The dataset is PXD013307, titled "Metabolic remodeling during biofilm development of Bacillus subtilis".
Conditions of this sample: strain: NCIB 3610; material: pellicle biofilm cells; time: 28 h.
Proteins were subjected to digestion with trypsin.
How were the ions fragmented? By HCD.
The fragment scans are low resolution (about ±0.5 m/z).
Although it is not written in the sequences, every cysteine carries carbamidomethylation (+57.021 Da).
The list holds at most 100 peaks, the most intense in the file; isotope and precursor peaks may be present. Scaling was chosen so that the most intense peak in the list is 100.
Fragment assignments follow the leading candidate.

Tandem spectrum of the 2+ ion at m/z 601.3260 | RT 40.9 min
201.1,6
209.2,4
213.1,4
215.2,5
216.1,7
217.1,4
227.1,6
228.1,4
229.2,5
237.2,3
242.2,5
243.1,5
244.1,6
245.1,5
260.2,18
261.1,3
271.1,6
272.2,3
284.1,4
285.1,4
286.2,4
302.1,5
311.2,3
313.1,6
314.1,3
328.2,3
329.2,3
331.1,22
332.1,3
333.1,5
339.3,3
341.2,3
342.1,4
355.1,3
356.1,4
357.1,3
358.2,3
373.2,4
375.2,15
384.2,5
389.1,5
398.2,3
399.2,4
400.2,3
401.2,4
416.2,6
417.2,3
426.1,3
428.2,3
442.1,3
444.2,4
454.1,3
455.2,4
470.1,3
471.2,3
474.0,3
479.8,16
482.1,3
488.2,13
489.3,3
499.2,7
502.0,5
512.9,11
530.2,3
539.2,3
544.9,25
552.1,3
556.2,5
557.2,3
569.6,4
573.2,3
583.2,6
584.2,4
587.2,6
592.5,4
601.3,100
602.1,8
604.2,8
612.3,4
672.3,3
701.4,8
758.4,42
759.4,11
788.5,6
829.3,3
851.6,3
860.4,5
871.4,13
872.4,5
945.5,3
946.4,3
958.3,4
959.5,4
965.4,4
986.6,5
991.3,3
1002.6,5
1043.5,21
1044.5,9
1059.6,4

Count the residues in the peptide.
Its length is 12 residues.

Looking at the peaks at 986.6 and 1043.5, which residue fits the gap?
The distance between the peaks is 56.9, which fits the residue mass of glycine (G), 57.0.

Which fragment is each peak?
260.2 y(2), 375.2 y(3), 488.2 y(4), 701.4 y(6), 758.4 y(7), 871.4 y(8), 986.6 y(9), 1043.5 y(10), 216.1 b(3), 331.1 b(4), 444.2 b(5), 243.1 y(2)-NH3, 313.1 b(4)-H2O, 426.1 b(5)-H2O, 416.2 a(5), 592.5 parent-H2O++, 489.3 y(4) isotope, 759.4 y(7) isotope, 872.4 y(8) isotope, 1044.5 y(10) isotope

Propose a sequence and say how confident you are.
SAGDIGNVIDLK (very high, 99%)

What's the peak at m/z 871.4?
m/z 871.4 = y(8); the last 8 residues (IGNVIDLK), charge 1+.